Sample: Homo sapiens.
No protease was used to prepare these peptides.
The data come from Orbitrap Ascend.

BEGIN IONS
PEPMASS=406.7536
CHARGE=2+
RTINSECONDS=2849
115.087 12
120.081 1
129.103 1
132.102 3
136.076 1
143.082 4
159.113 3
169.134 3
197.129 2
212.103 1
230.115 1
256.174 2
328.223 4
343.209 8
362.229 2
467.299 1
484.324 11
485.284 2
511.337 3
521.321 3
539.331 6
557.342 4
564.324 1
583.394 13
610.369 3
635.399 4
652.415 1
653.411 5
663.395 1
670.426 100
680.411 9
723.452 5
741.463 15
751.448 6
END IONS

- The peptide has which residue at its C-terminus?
  That is leucine or isoleucine (L/I).

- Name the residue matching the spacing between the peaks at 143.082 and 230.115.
  gap=87.033; residue=serine (S); residue mass=87.032

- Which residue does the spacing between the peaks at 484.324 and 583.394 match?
  The gap equals 99.070 and corresponds to valine (V), which has a residue mass of 99.068.

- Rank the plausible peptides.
  AASVRPVL
Posterior probability: 99%
Next best: none close

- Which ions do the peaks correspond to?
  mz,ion
115.087,a2
132.102,y1
143.082,b2
169.134,internal-PV-CO
197.129,internal-PV
212.103,b3-H2O
230.115,b3
328.223,y3
343.209,internal-SVR
362.229,y7-H2O++
467.299,y4-NH3
484.324,y4
485.284,b5
564.324,b6-H2O
583.394,y5
652.415,y6-H2O
663.395,b7-H2O
670.426,y6
723.452,y7-H2O
741.463,y7

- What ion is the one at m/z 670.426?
  That's y6 at m/z 670.426, in other words the last 6 residues (SVRPVL), charge 1+.

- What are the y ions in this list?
  y1, y3, y4, y5, y6 and y7.